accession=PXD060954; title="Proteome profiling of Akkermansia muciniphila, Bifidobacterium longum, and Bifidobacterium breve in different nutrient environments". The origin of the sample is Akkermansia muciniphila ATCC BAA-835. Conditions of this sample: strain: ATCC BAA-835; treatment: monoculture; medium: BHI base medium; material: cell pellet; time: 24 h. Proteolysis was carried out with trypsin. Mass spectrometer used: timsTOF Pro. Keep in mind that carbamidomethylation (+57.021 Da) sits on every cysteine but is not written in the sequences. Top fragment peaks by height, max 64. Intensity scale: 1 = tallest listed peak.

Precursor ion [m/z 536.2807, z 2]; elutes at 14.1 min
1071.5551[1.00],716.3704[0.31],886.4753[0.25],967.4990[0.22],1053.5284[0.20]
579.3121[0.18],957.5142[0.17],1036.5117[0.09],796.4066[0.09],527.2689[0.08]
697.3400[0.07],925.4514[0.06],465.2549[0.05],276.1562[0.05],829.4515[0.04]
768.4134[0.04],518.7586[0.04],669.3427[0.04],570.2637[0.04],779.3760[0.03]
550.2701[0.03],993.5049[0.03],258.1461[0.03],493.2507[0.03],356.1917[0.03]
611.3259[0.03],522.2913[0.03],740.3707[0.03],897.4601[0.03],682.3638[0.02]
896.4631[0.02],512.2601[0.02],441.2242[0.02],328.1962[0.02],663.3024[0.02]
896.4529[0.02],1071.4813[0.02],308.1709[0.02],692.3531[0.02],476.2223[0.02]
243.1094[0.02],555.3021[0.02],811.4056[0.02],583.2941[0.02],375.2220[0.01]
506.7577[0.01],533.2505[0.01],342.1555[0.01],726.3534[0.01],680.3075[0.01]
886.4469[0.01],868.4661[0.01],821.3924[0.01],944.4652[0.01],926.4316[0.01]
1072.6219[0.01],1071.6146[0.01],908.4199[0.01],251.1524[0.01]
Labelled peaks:
* 1071.5551 = precursor+
* 716.3704 = y6+
* 886.4753 = y8+
* 579.3121 = y5+
* 957.5142 = y9+
* 796.4066 = b8+
* 697.3400 = b7+
* 925.4514 = b9+
* 465.2549 = a5+
* 276.1562 = y2+
* 829.4515 = y7+
* 768.4134 = a8+
* 669.3427 = a7+
* 779.3760 = b8-NH3+
* 550.2701 = b6+
* 258.1461 = y2-H2O+
* 493.2507 = b5+
* 356.1917 = b4+
* 522.2913 = y4+
* 897.4601 = a9+
* 441.2242 = int(HGFV)
* 328.1962 = a4+
* 308.1709 = int(GLH)
* 476.2223 = b5-NH3+
* 243.1094 = b3+
* 375.2220 = y3+
* 533.2505 = b6-NH3+
* 342.1555 = int(HGF)
* 680.3075 = b7-NH3+
* 868.4661 = y8-H2O+
* 908.4199 = b9-NH3+
Call: NAGLHGFVEK
Confidence: 99%
Calculated monoisotopic mass: 1070.5509 Da | Explained intensity: 72% | Species: Akkermansia muciniphila | Observed mass: 1070.547 Da | Specificity: one end was not made by the enzyme | Order not shown by the fragments: none